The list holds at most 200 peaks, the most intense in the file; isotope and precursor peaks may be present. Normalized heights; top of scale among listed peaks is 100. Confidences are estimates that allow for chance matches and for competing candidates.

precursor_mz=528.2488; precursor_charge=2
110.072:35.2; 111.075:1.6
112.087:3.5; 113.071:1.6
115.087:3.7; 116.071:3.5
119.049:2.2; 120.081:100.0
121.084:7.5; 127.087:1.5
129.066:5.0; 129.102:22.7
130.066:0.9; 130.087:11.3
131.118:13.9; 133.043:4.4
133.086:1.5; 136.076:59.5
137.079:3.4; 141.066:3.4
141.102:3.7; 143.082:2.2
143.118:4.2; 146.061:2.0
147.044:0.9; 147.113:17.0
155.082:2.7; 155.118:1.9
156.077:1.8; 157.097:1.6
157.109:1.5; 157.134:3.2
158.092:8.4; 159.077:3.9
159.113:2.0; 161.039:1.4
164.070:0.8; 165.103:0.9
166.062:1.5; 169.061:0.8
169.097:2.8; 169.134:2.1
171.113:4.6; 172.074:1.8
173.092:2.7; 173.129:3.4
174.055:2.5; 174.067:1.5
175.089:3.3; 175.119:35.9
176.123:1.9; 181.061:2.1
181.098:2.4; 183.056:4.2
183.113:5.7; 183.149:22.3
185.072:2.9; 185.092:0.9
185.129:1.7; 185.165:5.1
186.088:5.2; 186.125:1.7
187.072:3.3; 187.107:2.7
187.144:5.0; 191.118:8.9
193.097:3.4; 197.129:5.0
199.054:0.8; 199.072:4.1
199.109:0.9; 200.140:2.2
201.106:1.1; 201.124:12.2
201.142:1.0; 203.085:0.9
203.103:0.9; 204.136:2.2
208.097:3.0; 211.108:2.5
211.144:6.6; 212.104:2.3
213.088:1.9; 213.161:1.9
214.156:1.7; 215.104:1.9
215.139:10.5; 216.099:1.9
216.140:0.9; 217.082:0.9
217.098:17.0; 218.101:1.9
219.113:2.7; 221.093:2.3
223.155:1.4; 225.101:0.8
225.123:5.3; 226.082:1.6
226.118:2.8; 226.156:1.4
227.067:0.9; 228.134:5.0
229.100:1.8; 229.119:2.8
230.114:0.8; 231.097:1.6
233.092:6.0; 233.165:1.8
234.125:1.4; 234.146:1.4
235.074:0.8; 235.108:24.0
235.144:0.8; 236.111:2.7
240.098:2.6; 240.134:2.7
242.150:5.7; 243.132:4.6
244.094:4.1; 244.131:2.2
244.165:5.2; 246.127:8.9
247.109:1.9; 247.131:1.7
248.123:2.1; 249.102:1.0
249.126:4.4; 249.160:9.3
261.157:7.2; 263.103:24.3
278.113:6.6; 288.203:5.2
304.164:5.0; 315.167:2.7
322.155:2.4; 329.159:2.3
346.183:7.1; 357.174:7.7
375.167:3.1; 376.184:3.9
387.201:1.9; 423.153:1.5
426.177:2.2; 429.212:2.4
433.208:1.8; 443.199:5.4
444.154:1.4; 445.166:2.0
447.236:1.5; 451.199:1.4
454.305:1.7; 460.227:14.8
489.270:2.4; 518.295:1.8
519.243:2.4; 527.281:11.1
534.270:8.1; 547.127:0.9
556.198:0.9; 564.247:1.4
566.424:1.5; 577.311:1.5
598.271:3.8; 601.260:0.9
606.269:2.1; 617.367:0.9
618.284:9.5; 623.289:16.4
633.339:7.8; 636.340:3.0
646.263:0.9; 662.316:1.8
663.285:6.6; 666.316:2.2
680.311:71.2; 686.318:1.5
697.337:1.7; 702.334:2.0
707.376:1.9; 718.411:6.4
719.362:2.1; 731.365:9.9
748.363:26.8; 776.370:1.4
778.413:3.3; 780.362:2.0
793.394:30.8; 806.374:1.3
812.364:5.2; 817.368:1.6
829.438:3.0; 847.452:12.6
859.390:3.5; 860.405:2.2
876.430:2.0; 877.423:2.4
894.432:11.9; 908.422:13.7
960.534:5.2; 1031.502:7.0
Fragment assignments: [(175.119, "y1"), (346.183, "y3"), (460.227, "y4"), (623.289, "y5"), (680.311, "y6"), (793.394, "y7"), (908.422, "y8"), (263.103, "b2"), (376.184, "b3"), (433.208, "b4"), (157.109, "y1-H2O"), (158.092, "y1-NH3"), (329.159, "y3-NH3"), (443.199, "y4-NH3"), (606.269, "y5-NH3"), (663.285, "y6-NH3"), (776.370, "y7-NH3"), (235.108, "a2"), (519.243, "parent-H2O++"), (143.118, "IG-CO internal"), (171.113, "IG internal"), (193.097, "GY-CO internal"), (201.124, "DI-CO internal"), (221.093, "GY internal"), (229.119, "DI internal"), (278.113, "YN internal"), (112.087, "immonium R-NH3"), (120.081, "immonium F"), (136.076, "immonium Y"), (121.084, "immonium F isotope"), (137.079, "immonium Y isotope"), (176.123, "y1 isotope"), (236.111, "a2 isotope")]
Likeliest peptide: FDIGYNGNR
How sure: 0.99
Also possible: none in contention
Formula: C46H66N14O15 | Explained intensity: 43% | Bonds covered: 7 of 8 | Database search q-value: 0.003 | Order taken from the database: G7-N8

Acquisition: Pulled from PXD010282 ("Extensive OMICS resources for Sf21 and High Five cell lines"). Species in the dataset: Spodoptera frugiperda and Trichoplusia ni. Conditions of this sample: strain: Sf21; material: cells; extract: tryptic peptides, high pH reversed-phase prefractionated; method: MaxQuant Andromeda peak list, HCD FTMS. Protease: trypsin. Fragments with a clear isotope pattern were recalculated as singly charged ions.